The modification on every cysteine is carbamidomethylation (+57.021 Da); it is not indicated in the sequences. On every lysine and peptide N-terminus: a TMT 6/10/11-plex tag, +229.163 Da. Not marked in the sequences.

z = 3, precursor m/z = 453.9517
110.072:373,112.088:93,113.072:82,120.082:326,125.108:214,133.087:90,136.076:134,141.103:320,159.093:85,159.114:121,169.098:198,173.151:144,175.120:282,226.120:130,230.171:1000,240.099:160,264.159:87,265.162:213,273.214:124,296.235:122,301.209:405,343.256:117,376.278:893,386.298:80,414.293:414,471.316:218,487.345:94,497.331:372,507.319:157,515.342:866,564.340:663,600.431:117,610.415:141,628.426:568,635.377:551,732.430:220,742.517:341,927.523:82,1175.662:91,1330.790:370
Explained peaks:
- 376.278: y1
- 507.319: y2
- 564.340: y3
- 635.377: y4
- 732.430: y5
- 301.209: b1
- 414.293: b2
- 515.342: b3
- 628.426: b4
- 497.331: b3-H2O
- 610.415: b4-H2O
- 273.214: a1
- 386.298: a2
- 487.345: a3
- 600.431: a4
- 141.103: int(PA-CO)
- 169.098: int(PA)
- 226.120: int(PAG)
- 230.171: whole tag
Leading candidate: AITLPAGMK [99%]
Precursor error: -2.1 ppm
Intensity explained: 66%
Protein's organism: Cupriavidus necator
Measured neutral mass: 1358.833 Da
Residues the ladder does not order: none

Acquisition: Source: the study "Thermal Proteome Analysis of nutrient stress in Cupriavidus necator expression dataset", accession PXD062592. In terms of species, the sample is from Cupriavidus necator H16. Conditions of this sample: strain: H16; material: cells. The digesting enzyme was trypsin. The measurements were made on Q Exactive. Where isotope peaks gave a fragment's charge, it was converted to its singly charged m/z.